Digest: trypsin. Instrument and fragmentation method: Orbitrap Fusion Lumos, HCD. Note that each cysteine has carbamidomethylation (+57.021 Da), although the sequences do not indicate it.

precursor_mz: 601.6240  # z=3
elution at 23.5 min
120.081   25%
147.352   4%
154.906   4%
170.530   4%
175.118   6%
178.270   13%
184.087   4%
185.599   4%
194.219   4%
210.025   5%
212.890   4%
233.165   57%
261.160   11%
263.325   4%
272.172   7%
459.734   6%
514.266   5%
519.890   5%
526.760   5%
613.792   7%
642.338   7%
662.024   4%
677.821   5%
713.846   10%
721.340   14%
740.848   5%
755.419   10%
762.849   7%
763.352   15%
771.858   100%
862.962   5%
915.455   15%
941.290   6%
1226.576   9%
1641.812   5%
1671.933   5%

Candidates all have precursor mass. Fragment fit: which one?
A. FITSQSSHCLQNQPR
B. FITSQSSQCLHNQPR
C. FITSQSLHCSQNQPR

A: FITSQSSHCLQNQPR.

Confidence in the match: almost certain
Identified fragments: {"y13 2+": 771.858, "a2": 233.165, "F immonium": 120.081, "y13-NH3 2+": 763.352, "y7": 915.455, "y12 2+": 721.340, "b2": 261.160, "y6": 755.419, "y10": 1226.576, "y5": 642.338, "y10 2+": 613.792, "y2": 272.172, "y13-H2O 2+": 762.849, "y1": 175.118, "y11 2+": 677.821, "y8 2+": 526.760, "y4": 514.266}